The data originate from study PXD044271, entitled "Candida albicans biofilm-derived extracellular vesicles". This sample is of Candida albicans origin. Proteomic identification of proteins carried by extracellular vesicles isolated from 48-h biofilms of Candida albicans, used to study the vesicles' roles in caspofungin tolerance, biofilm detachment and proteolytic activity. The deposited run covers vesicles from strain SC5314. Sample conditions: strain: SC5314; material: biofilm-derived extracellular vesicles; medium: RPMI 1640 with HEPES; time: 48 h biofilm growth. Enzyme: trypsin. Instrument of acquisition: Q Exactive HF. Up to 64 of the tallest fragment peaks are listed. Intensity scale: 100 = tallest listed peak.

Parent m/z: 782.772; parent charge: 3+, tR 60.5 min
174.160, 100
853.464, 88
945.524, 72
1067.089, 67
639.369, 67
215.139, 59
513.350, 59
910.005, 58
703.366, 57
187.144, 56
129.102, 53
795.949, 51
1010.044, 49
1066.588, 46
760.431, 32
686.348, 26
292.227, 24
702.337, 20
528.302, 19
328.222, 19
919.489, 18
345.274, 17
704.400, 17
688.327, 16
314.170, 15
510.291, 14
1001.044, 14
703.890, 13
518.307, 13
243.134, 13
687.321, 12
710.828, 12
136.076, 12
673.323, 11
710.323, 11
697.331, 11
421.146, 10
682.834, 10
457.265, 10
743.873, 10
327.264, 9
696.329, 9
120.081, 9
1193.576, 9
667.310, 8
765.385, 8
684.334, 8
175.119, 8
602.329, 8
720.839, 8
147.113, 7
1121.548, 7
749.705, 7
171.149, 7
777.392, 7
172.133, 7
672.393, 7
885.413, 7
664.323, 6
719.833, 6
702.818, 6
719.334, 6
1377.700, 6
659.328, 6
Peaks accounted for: 175.119 [y1 +R] | 513.350 [y4 +KPL] | 639.369 [y11++] | 703.890 [y12++ +E] | 760.431 [y13++ +I] | 795.949 [y14++ +A] | 853.464 [y15++ +D] | 910.005 [y16++ +I] | 945.524 [y17++ +A] | 1010.044 [y18++ +E] | 1066.588 [y19++ +L] | 215.139 [b2 +TL] | 328.222 [b3 +L] | 457.265 [b4 +E] | 528.302 [b5 +A] | 1001.044 [y18-H2O++] | 510.291 [b5-H2O] | 187.144 [a2] | 243.134 [LE internal] | 314.170 [LEA internal] | 1067.089 [y19++ 13C]
Call: TLLEAIDAIEPPTRPTDKPLR (0.99)
Mods: none; Matched intensity: 57%; From protein: Elongation factor 1-alpha 1 (TEF1, P0CY35); Position in protein: 225-245; Taxon: Candida albicans; Observed mass: 2345.294 Da; Order not shown by the fragments: T1-L2, P11-D17, K18-L20